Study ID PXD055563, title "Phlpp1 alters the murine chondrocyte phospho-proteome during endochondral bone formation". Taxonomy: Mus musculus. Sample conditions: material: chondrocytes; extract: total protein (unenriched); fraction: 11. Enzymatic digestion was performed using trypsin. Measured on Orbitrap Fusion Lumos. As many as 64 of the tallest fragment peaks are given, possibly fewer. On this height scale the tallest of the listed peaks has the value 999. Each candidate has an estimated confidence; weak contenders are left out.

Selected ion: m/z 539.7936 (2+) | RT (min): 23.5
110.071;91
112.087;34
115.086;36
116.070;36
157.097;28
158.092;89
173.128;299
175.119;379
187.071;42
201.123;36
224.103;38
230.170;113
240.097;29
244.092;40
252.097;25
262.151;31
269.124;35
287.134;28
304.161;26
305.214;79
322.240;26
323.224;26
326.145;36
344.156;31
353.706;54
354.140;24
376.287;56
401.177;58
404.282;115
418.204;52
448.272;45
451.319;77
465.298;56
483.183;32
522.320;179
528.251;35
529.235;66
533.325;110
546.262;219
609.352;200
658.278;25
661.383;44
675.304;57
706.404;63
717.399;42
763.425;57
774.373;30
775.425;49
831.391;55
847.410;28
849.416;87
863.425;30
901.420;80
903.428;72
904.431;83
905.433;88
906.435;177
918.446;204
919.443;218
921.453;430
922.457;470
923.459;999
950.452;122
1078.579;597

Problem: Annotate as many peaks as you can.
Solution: 1078.579 = precursor, 175.119 = y1, 546.262 = y5, 404.282 = b1, 533.325 = b2, 158.092 = y1-NH3, 305.214 = intact tag, 529.235 = y5-NH3, 401.177 = y4-NH3, 675.304 = y6, 376.287 = a1, 418.204 = y4, 775.425 = b5, 661.383 = b3, 244.092 = int(GGE), 528.251 = y5-H2O, 112.087 = imm. R-NH3, 344.156 = y3-NH3, 287.134 = y2-NH3, 304.161 = y2, 658.278 = y6-NH3

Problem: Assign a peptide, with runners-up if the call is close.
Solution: (+304.21)-VEQGGER (high)

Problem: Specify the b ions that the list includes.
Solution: b1, b2, b3 and b5.

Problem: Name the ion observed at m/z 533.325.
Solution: At m/z 533.325: b2, corresponding to the first 2 residues (VE), charge 1+.

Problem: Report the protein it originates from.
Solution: Electrogenic sodium bicarbonate cotransporter 1 (Slc4a4, O88343), residues 138 to 144.